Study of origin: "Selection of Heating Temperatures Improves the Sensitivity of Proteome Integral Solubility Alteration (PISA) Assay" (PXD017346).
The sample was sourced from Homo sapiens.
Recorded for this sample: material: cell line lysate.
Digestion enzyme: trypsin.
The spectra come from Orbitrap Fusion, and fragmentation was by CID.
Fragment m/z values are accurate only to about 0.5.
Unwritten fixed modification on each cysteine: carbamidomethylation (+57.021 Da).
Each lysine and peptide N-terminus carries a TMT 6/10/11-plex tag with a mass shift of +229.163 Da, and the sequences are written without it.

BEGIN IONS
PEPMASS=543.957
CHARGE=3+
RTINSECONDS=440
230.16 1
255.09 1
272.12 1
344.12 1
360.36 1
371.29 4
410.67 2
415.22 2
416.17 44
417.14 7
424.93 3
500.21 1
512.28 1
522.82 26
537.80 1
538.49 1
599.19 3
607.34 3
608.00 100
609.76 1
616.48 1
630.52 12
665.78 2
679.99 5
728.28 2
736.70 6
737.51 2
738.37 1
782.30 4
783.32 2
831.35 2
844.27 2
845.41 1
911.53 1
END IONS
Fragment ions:
371.29: y(3)
782.30: y(7)
608.00: y(10)++
665.78: y(11)++
416.17: b(2)
424.93: b(5)++
630.52: b(9)++
679.99: b(10)++
831.35: b(5)-NH3
417.14: b(2) M+1
783.32: y(7) M+1
Assignment: ADFREPNAEVPR
Match confidence: very strong, 99%
Share of listed intensity explained: 75%
Backbone bonds with an ion: 5 of 11
Protein match: OCIA domain-containing protein 1 (OCIAD1, Q9NX40)
Location: 5-16
Protein's organism: Homo sapiens
Residues the ladder does not order: F3-E5, P6-E9, P11-R12